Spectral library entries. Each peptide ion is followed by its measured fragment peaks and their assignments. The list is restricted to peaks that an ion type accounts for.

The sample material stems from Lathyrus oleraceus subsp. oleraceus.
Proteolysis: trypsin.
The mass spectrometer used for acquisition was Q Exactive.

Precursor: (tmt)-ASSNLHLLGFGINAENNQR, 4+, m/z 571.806
110.072 437 imm H
120.081 77 imm F
158.092 55 y1-NH3
175.119 75 y1
186.087 21 NA internal
201.087 13 AE internal
223.155 16 LH-CO internal
230.170 26 intact tag
251.150 13 LH internal
286.151 47 y2-NH3
301.207 17 b1
303.177 30 y2
388.239 17 b2
400.193 34 y3-NH3
417.220 49 y3
475.272 27 b3
514.237 54 y4-NH3
531.263 205 y4
561.319 36 a4
589.314 329 b4
642.295 35 y5-H2O
643.281 22 y5-NH3
660.305 142 y5
674.403 158 a5
702.398 785 b5
731.343 112 y6
811.464 276 a6
822.429 14 b6-NH3
828.359 40 y7-NH3
839.457 999 b6
845.385 96 y7
924.542 65 a7
952.543 425 b7
1037.630 23 a8
1065.626 124 b8
1122.646 266 b9
1241.719 75 a10
1269.714 37 b10
1326.736 88 b11
P(correct): 0.99

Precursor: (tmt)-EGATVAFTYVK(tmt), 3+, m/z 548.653
120.081 700 imm F
136.076 407 imm Y
191.118 62 AF-CO internal
219.113 36 AF internal
221.128 30 FT-CO internal
230.170 415 intact tag
231.113 87 FT-H2O internal
237.123 187 TY-CO internal
249.123 44 FT internal
265.118 25 TY internal
331.218 46 a1
359.212 101 b1
359.248 24 y1-NH3
376.275 854 y1
416.234 119 b2
459.277 114 a3
475.344 759 y2
487.271 364 b3
560.324 159 a4
570.308 442 b4-H2O
588.319 999 b4
638.407 339 y3
659.392 238 a5
669.376 214 b5-H2O
687.387 729 b5
730.428 49 a6
739.455 137 y4
758.424 602 b6
868.511 24 y5-H2O
877.500 35 a7
886.526 35 y5
905.493 81 b7
939.547 28 y6-H2O
988.529 78 b8-H2O
P(correct): 0.99